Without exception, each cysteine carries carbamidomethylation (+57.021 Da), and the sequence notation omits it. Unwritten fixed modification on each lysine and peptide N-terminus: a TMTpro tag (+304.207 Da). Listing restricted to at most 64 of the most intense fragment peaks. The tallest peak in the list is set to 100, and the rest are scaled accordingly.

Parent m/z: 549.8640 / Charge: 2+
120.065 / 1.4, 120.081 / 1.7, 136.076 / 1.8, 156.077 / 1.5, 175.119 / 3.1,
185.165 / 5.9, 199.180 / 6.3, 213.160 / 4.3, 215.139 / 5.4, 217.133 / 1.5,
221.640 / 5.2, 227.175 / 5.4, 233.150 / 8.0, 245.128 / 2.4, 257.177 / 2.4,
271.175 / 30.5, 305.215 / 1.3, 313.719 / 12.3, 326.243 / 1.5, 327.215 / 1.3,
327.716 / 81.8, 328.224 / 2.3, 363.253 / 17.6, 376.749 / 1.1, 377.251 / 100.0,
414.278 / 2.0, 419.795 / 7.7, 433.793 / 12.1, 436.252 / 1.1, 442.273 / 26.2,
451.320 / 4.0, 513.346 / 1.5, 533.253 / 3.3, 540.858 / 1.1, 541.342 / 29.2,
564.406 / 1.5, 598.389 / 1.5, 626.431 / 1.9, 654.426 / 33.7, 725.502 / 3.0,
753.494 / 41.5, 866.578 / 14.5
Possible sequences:
#1 HVLVILT (prob. 99%)
Formula: C46[13C]7H92N10[15N]2O12
Calculated mass: 1097.7133 Da
Precursor mass error: +0.1 ppm
Explained intensity: 63%
Termini: one end was not made by the enzyme
Order not shown by the fragments: none
Annotated peaks:
120.065 / 1.4 y1, 120.081 / 1.7 none, 136.076 / 1.8 none, 156.077 / 1.5 none, 175.119 / 3.1 none,
185.165 / 5.9 int(VL-CO), 199.180 / 6.3 int(IL-CO), 213.160 / 4.3 int(VL), 215.139 / 5.4 y2-H2O, 217.133 / 1.5 none,
221.640 / 5.2 none, 227.175 / 5.4 int(IL), 233.150 / 8.0 y2, 245.128 / 2.4 none, 257.177 / 2.4 none,
271.175 / 30.5 none, 305.215 / 1.3 tag ion, 313.719 / 12.3 none, 326.243 / 1.5 int(LVI), 327.215 / 1.3 none,
327.716 / 81.8 none, 328.224 / 2.3 y3-H2O, 363.253 / 17.6 none, 376.749 / 1.1 none, 377.251 / 100.0 b4++,
414.278 / 2.0 a1, 419.795 / 7.7 none, 433.793 / 12.1 b5++, 436.252 / 1.1 none, 442.273 / 26.2 b1,
451.320 / 4.0 none, 513.346 / 1.5 a2, 533.253 / 3.3 none, 540.858 / 1.1 p-H2O++, 541.342 / 29.2 b2,
564.406 / 1.5 none, 598.389 / 1.5 none, 626.431 / 1.9 a3, 654.426 / 33.7 b3, 725.502 / 3.0 a4,
753.494 / 41.5 b4, 866.578 / 14.5 b5

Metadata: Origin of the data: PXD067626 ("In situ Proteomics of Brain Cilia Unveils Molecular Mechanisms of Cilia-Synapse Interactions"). Taxon: Mus musculus. Sample conditions: extract: streptavidin-enriched biotinylated proteins; fraction: fraction 9. enzyme=trypsin. The method of fragmentation was HCD.